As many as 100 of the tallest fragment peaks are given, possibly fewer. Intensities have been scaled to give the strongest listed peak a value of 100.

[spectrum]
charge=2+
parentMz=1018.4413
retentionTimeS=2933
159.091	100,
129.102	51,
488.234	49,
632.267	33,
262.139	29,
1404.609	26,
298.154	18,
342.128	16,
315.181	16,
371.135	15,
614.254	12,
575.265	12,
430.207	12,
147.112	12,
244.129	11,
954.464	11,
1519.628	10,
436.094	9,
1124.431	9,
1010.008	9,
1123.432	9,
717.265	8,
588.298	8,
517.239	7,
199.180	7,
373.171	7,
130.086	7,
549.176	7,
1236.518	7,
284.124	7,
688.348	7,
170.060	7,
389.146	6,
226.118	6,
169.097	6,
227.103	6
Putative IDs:
- N[Deamidated]SWKDPALC[Carbamidomethyl]C[Carbamidomethyl]DLSPEDK (confident)
Modified residues: deamidation on N1, carbamidomethylation on C9 and carbamidomethylation on C10
Chemical formula: C85H130N22O32S2
Theoretical neutral mass: 2034.8663 Da
Precursor error: +0.9 ppm
Matched intensity: 89%
Cleavages seen: 10 of 16
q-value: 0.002
Stretches of unproven order: N1-W3, P6-A7, C9-D11, P14-E15
Marked peaks: 129.102 y1-H2O | 130.086 y1-NH3 | 147.112 y1 | 159.091 immonium W | 169.097 PA internal | 227.103 PE internal | 244.129 y2-H2O | 262.139 y2 | 284.124 DPA internal | 315.181 WK internal | 342.128 PED internal | 371.135 b3-H2O | 373.171 y3-H2O | 389.146 b3 | 430.207 WKD internal | 436.094 C[Carbamidomethyl]C[Carbamidomethyl]D internal | 488.234 y4 | 517.239 b4 | 549.176 LC[Carbamidomethyl]C[Carbamidomethyl]D internal | 575.265 y5 | 614.254 b5-H2O | 632.267 b5 | 688.348 y6 | 717.265 PALC[Carbamidomethyl]C[Carbamidomethyl]D internal | 1123.432 y9 | 1124.431 y9 M+1 | 1236.518 y10 | 1404.609 y12 | 1519.628 y13

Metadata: Species of origin: Mus musculus. Citrated plasma diluted, heparin affinity chromatography, 2 M NaCl eluate adsorbed on StrataClean beads, on-bead trypsin digestion, yeast enolase spike; nanoLC C18 2 h gradient, Q Exactive top10 data-dependent acquisition, Top3 label-free quantification. Sample conditions: strain: CD1; material: plasma; extract: heparin-bound fraction; health: normal pancreas. The peptides result from digestion with trypsin. These spectra were measured on Q Exactive.